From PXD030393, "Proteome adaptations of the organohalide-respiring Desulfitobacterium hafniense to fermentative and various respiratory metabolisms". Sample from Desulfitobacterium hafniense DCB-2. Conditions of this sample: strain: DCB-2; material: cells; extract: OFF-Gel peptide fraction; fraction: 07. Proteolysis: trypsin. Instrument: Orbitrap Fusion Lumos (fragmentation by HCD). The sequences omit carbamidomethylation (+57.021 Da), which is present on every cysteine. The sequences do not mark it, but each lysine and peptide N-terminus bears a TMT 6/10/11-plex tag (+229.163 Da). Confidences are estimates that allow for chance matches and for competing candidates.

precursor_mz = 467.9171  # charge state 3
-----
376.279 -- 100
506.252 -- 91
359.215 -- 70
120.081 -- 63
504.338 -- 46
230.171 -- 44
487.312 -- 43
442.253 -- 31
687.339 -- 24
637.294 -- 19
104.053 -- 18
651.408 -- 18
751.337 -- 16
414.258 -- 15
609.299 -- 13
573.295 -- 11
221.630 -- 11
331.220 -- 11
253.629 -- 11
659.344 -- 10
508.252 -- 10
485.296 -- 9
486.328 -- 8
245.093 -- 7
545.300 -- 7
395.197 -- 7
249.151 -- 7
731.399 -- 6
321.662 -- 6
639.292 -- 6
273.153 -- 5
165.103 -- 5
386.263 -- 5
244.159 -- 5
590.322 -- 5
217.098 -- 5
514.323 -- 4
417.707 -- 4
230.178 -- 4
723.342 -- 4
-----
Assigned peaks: M immonium at 104.053; F immonium at 120.081; cleaved tag at 230.171; y2-NH3(2+) at 244.159; a1 at 331.220; b1 at 359.215; y1 at 376.279; b2-CH4SO at 442.253; y2-H2O at 486.328; y2-NH3 at 487.312; y2 at 504.338; b2 at 506.252; b3-CH4SO at 573.295; a3 at 609.299; b3 at 637.294; y3 at 651.408; b4-CH4SO at 687.339; a4 at 723.342; b4 at 751.337
Best hit: EM[+15.9949]MNFQK
Match probability: 99%
Modified residues: oxidation on M2
Calculated monoisotopic mass: 1400.7198 Da
Precursor error: +6.9 ppm
Explained intensity: 81%
Cleavages seen: 6 of 6
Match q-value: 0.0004
Protein match: Flagellin (Dhaf_4189, B8FTV4)
Species: Desulfitobacterium hafniense
Precursor neutral mass: 1400.729 Da